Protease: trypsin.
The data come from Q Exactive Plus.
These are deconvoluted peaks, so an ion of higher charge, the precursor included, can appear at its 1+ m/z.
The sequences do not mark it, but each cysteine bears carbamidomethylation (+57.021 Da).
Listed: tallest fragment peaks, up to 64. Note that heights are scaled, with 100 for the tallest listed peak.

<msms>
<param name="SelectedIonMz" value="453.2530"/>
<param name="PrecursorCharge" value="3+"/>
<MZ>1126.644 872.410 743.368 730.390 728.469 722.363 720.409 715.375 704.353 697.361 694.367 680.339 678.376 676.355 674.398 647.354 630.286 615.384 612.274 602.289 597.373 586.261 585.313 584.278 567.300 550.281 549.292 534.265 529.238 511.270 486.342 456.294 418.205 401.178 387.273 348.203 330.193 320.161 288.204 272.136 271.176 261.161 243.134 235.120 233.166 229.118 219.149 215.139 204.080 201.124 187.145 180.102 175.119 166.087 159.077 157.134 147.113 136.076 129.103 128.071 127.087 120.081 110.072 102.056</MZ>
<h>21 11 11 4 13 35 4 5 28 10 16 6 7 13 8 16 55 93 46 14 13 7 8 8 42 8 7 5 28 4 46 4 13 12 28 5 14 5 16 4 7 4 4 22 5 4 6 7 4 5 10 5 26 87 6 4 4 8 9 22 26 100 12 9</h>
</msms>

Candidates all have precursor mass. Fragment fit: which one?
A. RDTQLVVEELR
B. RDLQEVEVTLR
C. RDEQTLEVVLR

C, sequence RDEQTLEVVLR. Matched b and y ion counts: 3 for A, 3 for B and 12 for C.

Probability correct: 99%
Assigned peaks:
102.056 imm E
175.119 y1
271.176 y2-NH3
272.136 b2
288.204 y2
387.273 y3
401.178 b3
486.342 y4
529.238 b4
597.373 y5-H2O
602.289 a5
612.274 b5-H2O
615.384 y5
630.286 b5
715.375 a6
728.469 y6
743.368 b6
872.410 b7